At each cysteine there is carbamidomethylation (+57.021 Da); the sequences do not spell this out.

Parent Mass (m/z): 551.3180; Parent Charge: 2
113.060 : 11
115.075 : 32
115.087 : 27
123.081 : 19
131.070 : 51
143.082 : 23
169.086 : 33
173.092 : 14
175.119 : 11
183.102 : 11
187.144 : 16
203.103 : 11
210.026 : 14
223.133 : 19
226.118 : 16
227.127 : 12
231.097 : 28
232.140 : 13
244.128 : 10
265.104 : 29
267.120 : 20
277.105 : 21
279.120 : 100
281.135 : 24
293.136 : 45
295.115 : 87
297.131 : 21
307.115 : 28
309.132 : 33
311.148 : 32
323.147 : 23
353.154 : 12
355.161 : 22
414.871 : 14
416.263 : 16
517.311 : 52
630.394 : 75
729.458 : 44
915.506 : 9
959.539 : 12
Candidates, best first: {"AATEVLTALGR": "near certain, 99%"}
Modifications: none
Formula: C47H84N14O16
Precursor mass error: +2.2 ppm
Intensity explained: 30%
Bonds covered: 8 of 10
From protein: Exoribonuclease II (Synpcc7942_1124, Q31P65)
Protein positions: 198-208
Organism: Synechococcus elongatus
Precursor neutral mass: 1100.621 Da
Peak identities: 115.087 (a2) | 143.082 (b2) | 175.119 (y1) | 226.118 (b3-H2O) | 232.140 (y2) | 244.128 (b3) | 355.161 (b4-H2O) | 416.263 (y4) | 517.311 (y5) | 630.394 (y6) | 729.458 (y7) | 959.539 (y9)

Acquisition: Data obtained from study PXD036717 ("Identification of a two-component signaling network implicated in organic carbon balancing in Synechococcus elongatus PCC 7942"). The sample was obtained from Synechococcus elongatus PCC 7942 = FACHB-805. Conditions of this sample: strain: PCC 7942; material: cells; genotype: sucrose export strain (CscB-SPS); extract: streptavidin-enriched biotinylated proteins; comparison: ManS-APEX2 bait versus parent strain without fusion. Enzymatic digestion was performed using trypsin. The peptides were measured on Q Exactive. Note that fragments of known charge are reported as if singly charged.